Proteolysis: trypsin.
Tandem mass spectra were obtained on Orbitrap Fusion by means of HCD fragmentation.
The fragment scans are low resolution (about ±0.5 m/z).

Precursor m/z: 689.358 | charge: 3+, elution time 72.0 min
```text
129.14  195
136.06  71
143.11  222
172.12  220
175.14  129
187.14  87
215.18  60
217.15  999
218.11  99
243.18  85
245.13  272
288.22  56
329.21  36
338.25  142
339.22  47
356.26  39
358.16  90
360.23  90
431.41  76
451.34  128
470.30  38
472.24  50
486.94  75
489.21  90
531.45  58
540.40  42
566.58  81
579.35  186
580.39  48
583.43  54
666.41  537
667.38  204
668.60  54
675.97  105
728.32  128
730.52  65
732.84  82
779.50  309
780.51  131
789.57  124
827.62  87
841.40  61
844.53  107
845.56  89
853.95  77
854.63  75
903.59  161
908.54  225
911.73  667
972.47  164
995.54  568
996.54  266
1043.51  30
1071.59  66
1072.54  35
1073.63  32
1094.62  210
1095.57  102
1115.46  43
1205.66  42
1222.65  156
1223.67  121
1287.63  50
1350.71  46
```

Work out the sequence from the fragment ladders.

The precursor ion (m/z 689.358, charge 3+) has a neutral mass of 2065.052 Da.

y ions in order from the C-terminus, measured from water plus a proton (19.018):
y1 175.14: +156.12 = R
y2 338.25: +163.11 = Y
y3 451.34: +113.09 = L/I
y4 579.35: +128.01 = K/Q
y5 666.41: +87.06 = S
y6 779.50: +113.09 = L/I
y7 908.54: +129.04 = E
y8 995.54: +87.00 = S
y9 1094.62: +99.08 = V
y10 1222.65: +128.03 = K/Q
y11 1350.71: +128.06 = K/Q
From the last y ion up to MH+: 715.35 = an unassigned stretch

With a proton (1.007) as the starting point, the b ladder from the N-terminus reads:
b2 245.13: +244.12 = perhaps D + E, or F + P, or L/I + M, or M(+15.99) + P (order unknown)
b3 360.23: +115.10 = D
b4 489.21: +128.98 = E
b? 844.53: +355.32 = an unassigned stretch
b? 972.47: +127.94 = K/Q
b? 1071.59: +99.12 = V
b? 1287.63: +216.04 = perhaps C + L/I, or D + T, or E + S (order unknown)

Across the two ladders, b 489.21 to the complement of y 1350.71: 227.15 = perhaps A + R, or K/Q + V, or L/I + N (order unknown)

These steps get as far as [244.12 Da]DE[227.15 Da](K/Q)(K/Q)VSELS(K/Q)LYR, leaving the gaps open. Any L could be I.

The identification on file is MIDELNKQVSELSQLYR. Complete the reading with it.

MI accounts for the 244.12 gap (calc. 244.125).
LN accounts for the 227.15 gap (calc. 227.127).
Whole peptide: calculated 2065.051 Da, measured 2065.052.

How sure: firm
What each peak is: [(136.06, "imm(Y)"), (175.14, "y1"), (217.15, "a2"), (245.13, "b2"), (338.25, "y2"), (360.23, "b3"), (451.34, "y3"), (486.94, "b8 2+"), (489.21, "b4"), (579.35, "y4"), (580.39, "y4 13C"), (666.41, "y5"), (667.38, "y5 13C"), (675.97, "y11 2+"), (732.84, "y12 2+"), (779.50, "y6"), (780.51, "y6 13C"), (789.57, "y13 2+"), (844.53, "b7"), (853.95, "y14 2+"), (908.54, "y7"), (911.73, "y15 2+"), (972.47, "b8"), (995.54, "y8"), (996.54, "y8 13C"), (1071.59, "b9"), (1072.54, "b9 13C"), (1094.62, "y9"), (1095.57, "y9 13C"), (1205.66, "y10-NH3"), (1222.65, "y10"), (1223.67, "y10 13C"), (1287.63, "b11"), (1350.71, "y11")]